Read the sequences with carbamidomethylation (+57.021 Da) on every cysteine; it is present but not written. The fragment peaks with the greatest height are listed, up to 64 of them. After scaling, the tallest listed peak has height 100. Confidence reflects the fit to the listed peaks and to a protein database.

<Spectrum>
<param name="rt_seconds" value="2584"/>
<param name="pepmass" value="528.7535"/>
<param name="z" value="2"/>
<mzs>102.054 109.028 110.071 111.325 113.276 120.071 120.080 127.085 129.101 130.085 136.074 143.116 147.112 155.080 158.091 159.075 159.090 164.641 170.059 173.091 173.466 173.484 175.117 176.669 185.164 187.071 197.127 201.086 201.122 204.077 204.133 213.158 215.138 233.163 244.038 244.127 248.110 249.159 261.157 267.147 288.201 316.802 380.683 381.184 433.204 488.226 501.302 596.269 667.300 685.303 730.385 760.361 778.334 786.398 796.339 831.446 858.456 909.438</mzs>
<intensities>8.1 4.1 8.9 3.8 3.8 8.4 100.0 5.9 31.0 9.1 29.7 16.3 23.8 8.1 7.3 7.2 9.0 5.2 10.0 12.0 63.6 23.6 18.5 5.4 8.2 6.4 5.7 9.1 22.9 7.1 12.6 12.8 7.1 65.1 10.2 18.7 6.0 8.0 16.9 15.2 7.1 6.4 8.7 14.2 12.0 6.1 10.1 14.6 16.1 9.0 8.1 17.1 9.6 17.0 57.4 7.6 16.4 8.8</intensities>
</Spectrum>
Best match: FLEAYNDGK (near certain, 99%)
Intensity explained: 48% | Bond coverage: 7 of 8 | Protein match: Sodium/potassium-transporting ATPase subunit beta (H4Q32_012121, A0ABQ8ML33) | Taxon: Labeo rohita | Measured neutral mass: 1055.492 Da | Order not fixed by the main ion series: N6-D7
Peak identities: 147.112 y_1, 204.133 y_2, 433.204 y_4, 596.269 y_5, 667.300 y_6, 796.339 y_7, 909.438 y_8, 261.157 b_2, 129.101 y_1-H2O, 130.085 y_1-NH3, 778.334 y_7-H2O, 233.163 a_2, 173.091 int(EA-CO), 201.086 int(EA), 102.054 imm(E), 120.080 imm(F), 136.074 imm(Y)

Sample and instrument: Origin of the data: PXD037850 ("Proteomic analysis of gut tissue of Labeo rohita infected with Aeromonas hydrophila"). Sampled organism(s): Labeo rohita. Sample conditions: material: intestine tissue; treatment: vehicle (PBS injection); time: 48 hours post infection. The enzyme used for digestion was trypsin. Acquisition details: instrument Orbitrap Fusion, fragmentation HCD.